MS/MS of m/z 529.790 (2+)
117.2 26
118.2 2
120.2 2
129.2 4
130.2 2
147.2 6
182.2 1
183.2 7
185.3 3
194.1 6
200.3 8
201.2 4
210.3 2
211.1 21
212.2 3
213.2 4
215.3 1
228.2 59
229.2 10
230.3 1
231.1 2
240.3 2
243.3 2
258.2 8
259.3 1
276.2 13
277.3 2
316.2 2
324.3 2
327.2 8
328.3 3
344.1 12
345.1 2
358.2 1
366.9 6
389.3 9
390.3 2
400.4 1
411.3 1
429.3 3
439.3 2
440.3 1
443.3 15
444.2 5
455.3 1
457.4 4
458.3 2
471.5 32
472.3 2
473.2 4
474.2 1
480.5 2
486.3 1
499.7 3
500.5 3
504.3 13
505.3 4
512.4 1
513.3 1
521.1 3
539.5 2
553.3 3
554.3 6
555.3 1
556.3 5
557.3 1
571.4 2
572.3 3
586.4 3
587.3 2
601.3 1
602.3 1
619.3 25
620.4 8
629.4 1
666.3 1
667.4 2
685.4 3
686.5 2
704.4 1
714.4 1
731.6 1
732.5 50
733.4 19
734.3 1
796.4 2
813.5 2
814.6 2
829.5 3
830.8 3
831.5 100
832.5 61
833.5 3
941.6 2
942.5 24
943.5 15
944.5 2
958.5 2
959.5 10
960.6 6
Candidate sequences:
#1 VQVLDDIEK (confidence 0.99)
Chemical formula: C46H79N11O17; Cleavages seen: 8 of 8; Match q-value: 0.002; From protein: Methylmalonyl-CoA mutase, mitochondrial (MMUT, P22033); Organism: Homo sapiens; Precursor neutral mass: 1057.565 Da; Termini: one end was not made by the enzyme; Order taken from the database: none
Matched peaks:
831.5	y7
832.5	y7+i
228.2	b2
732.5	y6
471.5	y8-H2O²⁺
619.3	y5
942.5	y8-NH3
211.1	b2-NH3
733.4	y6+i
943.5	y8-NH3+i
504.3	y4
276.2	y2
959.5	y8
389.3	y3
200.3	a2
620.4	y5+i
327.2	b3
258.2	y2-H2O
147.2	y1
960.6	y8+i
366.9	y6²⁺
129.2	y1-H2O
505.3	y4+i
813.5	y7-H2O
941.6	y8-H2O
390.3	y3+i

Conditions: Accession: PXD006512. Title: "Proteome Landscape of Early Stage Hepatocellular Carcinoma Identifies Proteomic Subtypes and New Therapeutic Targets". Taxon: Homo sapiens. The proteins underwent trypsin digestion. The instrument was Orbitrap Fusion, and the fragmentation method was HCD. Fragments were measured at unit resolution, so match them within 0.5 m/z.